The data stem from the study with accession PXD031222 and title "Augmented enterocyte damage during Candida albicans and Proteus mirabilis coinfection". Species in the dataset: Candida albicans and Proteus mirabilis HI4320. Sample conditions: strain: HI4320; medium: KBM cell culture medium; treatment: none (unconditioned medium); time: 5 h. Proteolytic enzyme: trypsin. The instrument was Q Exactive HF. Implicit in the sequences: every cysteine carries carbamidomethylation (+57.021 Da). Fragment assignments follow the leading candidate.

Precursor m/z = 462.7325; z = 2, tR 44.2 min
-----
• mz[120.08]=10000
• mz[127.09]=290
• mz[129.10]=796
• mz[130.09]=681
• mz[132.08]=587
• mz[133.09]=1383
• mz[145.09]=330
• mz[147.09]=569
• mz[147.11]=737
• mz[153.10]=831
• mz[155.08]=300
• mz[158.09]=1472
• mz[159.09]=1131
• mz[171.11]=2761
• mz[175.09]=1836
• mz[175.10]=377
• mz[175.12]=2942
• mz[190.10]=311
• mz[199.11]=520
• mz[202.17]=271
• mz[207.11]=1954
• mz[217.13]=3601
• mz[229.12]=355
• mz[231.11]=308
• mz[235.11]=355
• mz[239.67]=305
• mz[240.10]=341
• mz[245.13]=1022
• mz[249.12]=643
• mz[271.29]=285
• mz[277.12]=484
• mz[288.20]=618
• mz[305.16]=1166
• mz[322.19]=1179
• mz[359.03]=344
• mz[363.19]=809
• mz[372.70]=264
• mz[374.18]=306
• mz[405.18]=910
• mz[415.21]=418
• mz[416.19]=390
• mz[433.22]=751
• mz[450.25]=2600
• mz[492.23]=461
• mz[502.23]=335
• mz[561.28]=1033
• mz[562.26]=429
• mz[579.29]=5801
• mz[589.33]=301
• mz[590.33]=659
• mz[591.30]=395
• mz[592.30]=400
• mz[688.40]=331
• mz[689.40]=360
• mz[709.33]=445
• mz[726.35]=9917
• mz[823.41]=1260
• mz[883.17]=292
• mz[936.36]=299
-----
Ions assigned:
  120.08 immonium F
  158.09 y1-NH3
  171.11 a2
  175.12 y1
  199.11 b2
  217.13 internal PF-CO
  245.13 internal PF
  249.12 internal FE-CO
  277.12 internal FE
  305.16 y2-NH3
  322.19 y2
  405.18 internal FEQ
  433.22 y3-NH3
  450.25 y3
  502.23 internal PFEQ
  561.28 y4-H2O
  562.26 y4-NH3
  579.29 y4
  709.33 y5-NH3
  726.35 y5
  823.41 y6
Rank 1: TPFEQFR [confident]
Elemental formula: C43H61N11O12
Mass error: +0.4 ppm
Intensity explained: 70%
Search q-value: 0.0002
From protein: Amino acid deaminase (aad, B4EZ74)
Protein positions: 367-373
Species: Proteus mirabilis
Order not fixed by the main ion series: none